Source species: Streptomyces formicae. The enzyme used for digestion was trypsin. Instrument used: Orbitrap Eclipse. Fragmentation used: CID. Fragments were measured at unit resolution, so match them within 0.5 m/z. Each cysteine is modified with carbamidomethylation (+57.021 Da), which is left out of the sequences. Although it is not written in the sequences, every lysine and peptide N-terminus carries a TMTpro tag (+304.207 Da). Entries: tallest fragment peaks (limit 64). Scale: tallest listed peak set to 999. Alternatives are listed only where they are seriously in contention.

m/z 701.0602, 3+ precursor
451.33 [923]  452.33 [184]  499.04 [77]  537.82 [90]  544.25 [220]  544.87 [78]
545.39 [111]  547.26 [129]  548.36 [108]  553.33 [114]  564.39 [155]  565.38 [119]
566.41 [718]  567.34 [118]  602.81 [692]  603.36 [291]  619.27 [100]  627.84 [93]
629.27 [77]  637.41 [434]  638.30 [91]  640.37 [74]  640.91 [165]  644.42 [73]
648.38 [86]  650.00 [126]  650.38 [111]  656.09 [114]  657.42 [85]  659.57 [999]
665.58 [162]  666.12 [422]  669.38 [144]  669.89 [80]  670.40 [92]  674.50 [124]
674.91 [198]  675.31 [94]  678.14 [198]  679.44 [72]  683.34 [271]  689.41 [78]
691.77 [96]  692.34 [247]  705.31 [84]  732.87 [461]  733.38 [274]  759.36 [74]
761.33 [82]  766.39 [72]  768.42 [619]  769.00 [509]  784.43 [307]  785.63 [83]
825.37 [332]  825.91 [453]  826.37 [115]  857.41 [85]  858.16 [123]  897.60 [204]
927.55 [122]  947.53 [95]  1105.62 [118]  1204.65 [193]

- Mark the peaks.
  y(1) 451.33
y(1) iso1 452.33
y(6)++ 499.04
b(8)-H2O++ 544.25
b(8)++ 553.33
y(2) 566.41
y(2) iso1 567.34
b(9)++ 602.81
y(3) 637.41
y(3) iso1 638.30
b(3) 648.38
b(10)-H2O++ 650.38
b(10)++ 659.57
b(11)++ 732.87
b(12)-H2O++ 759.36
y(4)-H2O 766.39
b(12)++ 768.42
y(4) 784.43
b(13)++ 825.91
y(5) 897.60
b(6) 947.53
b(8) 1105.62
b(9) 1204.65

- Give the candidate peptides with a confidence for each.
  EVDLDASAVLFADK 99%